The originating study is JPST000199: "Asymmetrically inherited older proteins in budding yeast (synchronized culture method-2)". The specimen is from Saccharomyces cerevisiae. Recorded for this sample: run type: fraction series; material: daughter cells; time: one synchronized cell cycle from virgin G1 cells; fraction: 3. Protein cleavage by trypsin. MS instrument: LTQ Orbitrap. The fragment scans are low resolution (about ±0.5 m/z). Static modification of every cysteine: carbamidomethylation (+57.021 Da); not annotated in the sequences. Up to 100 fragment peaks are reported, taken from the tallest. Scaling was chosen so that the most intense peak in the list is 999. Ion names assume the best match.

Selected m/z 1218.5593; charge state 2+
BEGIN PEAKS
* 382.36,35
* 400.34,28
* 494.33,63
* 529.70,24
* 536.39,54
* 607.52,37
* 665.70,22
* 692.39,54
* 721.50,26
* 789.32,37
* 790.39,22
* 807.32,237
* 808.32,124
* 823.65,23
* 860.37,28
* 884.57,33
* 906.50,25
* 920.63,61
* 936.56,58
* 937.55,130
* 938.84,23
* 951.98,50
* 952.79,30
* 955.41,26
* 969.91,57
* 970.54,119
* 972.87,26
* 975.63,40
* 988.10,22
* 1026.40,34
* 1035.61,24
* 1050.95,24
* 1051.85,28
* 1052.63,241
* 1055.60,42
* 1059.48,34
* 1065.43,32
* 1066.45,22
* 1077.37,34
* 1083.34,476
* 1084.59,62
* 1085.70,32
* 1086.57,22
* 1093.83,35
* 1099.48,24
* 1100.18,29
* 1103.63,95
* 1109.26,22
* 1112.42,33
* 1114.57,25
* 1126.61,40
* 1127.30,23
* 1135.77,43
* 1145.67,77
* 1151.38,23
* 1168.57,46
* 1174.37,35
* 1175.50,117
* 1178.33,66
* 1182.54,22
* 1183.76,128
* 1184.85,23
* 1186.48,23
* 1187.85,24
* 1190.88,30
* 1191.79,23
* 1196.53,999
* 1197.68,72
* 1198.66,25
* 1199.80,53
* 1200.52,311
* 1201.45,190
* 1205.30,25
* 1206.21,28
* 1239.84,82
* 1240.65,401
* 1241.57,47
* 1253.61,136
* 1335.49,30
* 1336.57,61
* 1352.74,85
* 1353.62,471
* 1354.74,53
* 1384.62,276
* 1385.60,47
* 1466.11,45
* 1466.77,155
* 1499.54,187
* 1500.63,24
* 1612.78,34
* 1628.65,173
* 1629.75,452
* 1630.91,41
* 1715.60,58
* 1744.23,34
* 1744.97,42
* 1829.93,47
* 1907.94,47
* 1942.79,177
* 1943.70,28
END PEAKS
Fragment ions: y4 494.33, y5 +I 607.52, y6 +N 721.50, y8 +ES 937.55, y9 +D 1052.63, y10 +M 1183.76, y11 +G 1240.65, y12 +I 1353.62, y13 +I 1466.77, y14 +Y 1629.75, y15 +D 1744.97, y16 +Y 1907.94, b5 692.39, b6 +D 807.32, b7 +Y 970.54, b8 +I 1083.34, b9 +I 1196.53, b10 +G 1253.61, b11 +M 1384.62, b12 +D 1499.54, b13 +E 1628.65, b14 +S 1715.60, b16 +NI 1942.79, y12-NH3 1336.57, y14-NH3 1612.78, b6-H2O 789.32, b8-H2O 1065.43, a9 1168.57, b6 13C 808.32, y10 13C 1184.85, b9 13C 1197.68, y11 13C 1241.57, y12 13C 1354.74, b11 13C 1385.60, b12 13C 1500.63, y14 13C 1630.91, b16 13C 1943.70
Candidates:
  HFDEYDYIIGMDESNINNLK[Label:13C(6)] (99%)
Modifications: a heavy SILAC label on K20
Calculated mass: 2435.1047 Da
Matched intensity: 67%
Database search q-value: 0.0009
Taxon: Saccharomyces cerevisiae
Neutral mass: 2435.104 Da